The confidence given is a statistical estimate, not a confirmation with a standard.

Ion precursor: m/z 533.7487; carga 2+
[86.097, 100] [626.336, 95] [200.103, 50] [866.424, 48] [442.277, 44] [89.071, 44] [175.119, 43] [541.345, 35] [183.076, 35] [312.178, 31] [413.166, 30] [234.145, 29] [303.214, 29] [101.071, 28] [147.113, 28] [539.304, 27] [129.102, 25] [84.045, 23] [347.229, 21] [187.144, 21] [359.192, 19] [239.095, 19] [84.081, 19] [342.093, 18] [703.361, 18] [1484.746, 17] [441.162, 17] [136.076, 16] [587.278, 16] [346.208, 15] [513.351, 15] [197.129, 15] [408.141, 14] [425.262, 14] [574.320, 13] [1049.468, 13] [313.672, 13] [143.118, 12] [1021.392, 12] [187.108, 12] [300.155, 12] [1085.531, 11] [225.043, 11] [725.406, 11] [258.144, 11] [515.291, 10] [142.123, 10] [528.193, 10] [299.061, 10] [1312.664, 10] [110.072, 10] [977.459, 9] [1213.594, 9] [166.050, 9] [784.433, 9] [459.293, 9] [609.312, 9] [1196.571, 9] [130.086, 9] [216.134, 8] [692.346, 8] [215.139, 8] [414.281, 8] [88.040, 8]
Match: [-17.0265]-QDDVSNIHR
Certainty: 99%
Close rivals: none
Modified residues: cyclisation to pyroglutamate on the N-terminus; Molecular formula: C43H67N15O17; Precursor mass error: -1.0 ppm; Share of listed intensity explained: 37%; Bond coverage: 6 of 8; Organism: Nitrososphaera viennensis; Observed mass: 1065.483 Da
Peak assignments: y1+ at 175.119, y2+ at 312.178, y3+ at 425.262, y4+ at 539.304, y5+ at 626.336, y5++ at 313.672, y6+ at 725.406, b3+ at 342.093, b4+ at 441.162, b5+ at 528.193, y5-NH3+ at 609.312, a1+ at 84.045, a4+ at 413.166, immonium L/I at 86.097, immonium D at 88.040, immonium Q at 101.071, immonium H at 110.072

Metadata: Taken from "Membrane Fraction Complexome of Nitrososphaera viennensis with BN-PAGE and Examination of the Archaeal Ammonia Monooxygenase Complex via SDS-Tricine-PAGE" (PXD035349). Organism of origin: Nitrososphaera viennensis EN76. Experimental condition: strain: EN76; material: membrane fraction; medium: freshwater medium with ammonium chloride and pyruvate; setting: continuous bioreactor culture; extract: n-dodecyl-beta-D-maltoside solubilised membrane proteins, gel bands. Cleavage enzyme: trypsin. Spectra from Q Exactive HF. Fragment peaks have been charge-reduced to 1+ wherever their charge could be determined.